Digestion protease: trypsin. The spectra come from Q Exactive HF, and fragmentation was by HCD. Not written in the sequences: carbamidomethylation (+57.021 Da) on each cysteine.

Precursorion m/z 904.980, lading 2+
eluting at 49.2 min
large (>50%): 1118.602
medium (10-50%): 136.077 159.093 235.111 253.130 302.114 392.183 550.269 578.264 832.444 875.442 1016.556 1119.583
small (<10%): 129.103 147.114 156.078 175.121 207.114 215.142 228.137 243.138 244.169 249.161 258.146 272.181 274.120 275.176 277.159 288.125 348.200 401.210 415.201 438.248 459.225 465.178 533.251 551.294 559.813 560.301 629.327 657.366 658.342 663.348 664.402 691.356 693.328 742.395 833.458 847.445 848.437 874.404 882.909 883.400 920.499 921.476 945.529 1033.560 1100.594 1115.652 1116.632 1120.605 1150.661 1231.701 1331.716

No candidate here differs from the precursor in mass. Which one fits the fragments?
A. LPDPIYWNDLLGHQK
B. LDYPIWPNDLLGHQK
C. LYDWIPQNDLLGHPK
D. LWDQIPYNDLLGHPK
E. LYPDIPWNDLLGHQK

Candidate C, LYDWIPQNDLLGHPK.

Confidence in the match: 0.99
Peak annotations: y1-H2O at 129.103, imm. Y at 136.077, y1 at 147.114, imm. W at 159.093, y2 at 244.169, a2 at 249.161, b2 at 277.159, b3 at 392.183, int(DWI) at 415.201, y4 at 438.248, int(YDW) at 465.178, a4 at 550.269, y10-NH3(2+) at 551.294, y10(2+) at 559.813, b4 at 578.264, y6 at 664.402, b5 at 691.356, y14(2+) at 848.437, y10-H2O at 1100.594, y10 at 1118.602, y11 at 1231.701